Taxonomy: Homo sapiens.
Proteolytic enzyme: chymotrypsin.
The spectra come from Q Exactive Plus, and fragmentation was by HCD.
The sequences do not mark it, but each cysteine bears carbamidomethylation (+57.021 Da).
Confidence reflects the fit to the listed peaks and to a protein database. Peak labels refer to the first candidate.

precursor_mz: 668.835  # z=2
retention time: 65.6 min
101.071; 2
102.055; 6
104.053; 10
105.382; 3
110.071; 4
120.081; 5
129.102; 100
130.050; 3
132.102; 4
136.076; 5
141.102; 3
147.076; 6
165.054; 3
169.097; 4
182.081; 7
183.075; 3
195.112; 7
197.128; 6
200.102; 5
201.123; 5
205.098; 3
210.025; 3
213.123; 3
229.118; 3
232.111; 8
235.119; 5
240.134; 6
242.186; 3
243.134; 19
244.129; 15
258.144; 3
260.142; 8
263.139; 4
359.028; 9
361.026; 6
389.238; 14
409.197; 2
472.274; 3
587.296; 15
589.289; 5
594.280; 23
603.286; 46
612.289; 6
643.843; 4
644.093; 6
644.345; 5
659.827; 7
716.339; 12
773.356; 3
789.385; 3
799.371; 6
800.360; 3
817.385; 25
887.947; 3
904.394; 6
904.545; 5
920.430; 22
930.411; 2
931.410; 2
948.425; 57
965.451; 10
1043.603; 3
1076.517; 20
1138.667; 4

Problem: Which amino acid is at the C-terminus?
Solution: Leucine or isoleucine, written L/I.

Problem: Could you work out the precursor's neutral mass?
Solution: Taking the proton mass 1.00728 off the m/z and then multiplying by 2 gives 1335.655 Da.

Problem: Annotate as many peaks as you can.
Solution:
m/z 102.055: E immonium
m/z 104.053: M immonium
m/z 132.102: y1
m/z 240.134: int(KE-H2O)
m/z 243.134: y2-H2O
m/z 258.144: int(KE)
m/z 260.142: int(MK)
m/z 389.238: y3
m/z 409.197: b7^2
m/z 472.274: b4
m/z 587.296: b5
m/z 594.280: b10-H2O^2
m/z 603.286: b10^2
m/z 659.827: precursor-H2O^2
m/z 716.339: b6
m/z 789.385: a7
m/z 799.371: b7-H2O
m/z 800.360: b7-NH3
m/z 817.385: b7
m/z 920.430: a8
m/z 930.411: b8-H2O
m/z 931.410: b8-H2O iso1
m/z 948.425: b8
m/z 1076.517: b9

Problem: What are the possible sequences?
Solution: RALMDETMKEL
Confidence: 99%